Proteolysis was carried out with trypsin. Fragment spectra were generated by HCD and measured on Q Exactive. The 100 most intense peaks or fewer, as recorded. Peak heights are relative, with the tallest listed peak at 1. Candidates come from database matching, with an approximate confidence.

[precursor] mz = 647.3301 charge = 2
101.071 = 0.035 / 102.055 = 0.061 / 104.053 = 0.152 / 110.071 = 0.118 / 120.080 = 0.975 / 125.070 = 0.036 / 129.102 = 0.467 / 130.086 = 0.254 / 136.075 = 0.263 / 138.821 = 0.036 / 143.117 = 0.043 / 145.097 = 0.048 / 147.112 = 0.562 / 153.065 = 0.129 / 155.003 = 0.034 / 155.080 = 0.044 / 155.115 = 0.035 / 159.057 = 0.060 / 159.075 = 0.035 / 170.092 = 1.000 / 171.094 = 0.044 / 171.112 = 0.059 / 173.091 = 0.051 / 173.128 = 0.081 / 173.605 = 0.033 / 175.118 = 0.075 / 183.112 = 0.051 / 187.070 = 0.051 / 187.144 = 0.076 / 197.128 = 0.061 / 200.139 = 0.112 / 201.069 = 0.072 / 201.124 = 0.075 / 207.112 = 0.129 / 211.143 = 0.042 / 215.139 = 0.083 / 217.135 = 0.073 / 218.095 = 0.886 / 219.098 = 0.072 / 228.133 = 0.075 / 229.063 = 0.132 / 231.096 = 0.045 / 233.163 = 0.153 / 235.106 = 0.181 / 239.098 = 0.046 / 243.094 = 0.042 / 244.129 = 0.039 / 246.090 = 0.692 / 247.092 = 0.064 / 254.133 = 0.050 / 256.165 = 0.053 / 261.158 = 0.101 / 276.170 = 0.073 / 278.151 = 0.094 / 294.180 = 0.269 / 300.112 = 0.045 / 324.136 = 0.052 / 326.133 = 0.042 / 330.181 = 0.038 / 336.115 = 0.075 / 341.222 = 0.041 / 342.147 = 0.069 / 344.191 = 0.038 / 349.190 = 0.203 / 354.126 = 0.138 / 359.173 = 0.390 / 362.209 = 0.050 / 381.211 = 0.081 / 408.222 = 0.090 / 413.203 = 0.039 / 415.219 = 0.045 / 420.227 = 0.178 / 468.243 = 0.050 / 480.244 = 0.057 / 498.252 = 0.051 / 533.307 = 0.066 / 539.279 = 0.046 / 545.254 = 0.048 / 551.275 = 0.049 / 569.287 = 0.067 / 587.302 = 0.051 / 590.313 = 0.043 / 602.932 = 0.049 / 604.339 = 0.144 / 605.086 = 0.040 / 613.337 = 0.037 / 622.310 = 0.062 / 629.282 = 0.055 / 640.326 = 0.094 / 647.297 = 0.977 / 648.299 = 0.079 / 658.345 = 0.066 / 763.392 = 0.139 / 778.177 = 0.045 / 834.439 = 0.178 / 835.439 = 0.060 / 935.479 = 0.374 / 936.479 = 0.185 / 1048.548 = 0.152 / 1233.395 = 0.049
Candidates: {"NMITATELAAMK": "high"}
Calculated mass: 1292.6468 Da
Error: -0.9 ppm
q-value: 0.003
Neutral mass: 1292.646 Da
Peaks accounted for:
102.055	immonium E
104.053	immonium M
129.102	y1-H2O+
130.086	y1-NH3+
147.112	y1+
218.095	a2+
219.098	a2+ 13C
229.063	b2-NH3+
246.090	b2+
247.092	b2+ 13C
256.165	int(LAA)
278.151	y2+
342.147	b3-NH3+
349.190	y3+
359.173	b3+
415.219	int(ATEL)
420.227	y4+
468.243	y9++
533.307	y5+
590.313	y11++
763.392	y7+
834.439	y8+
835.439	y8+ 13C
935.479	y9+
936.479	y9+ 13C
1048.548	y10+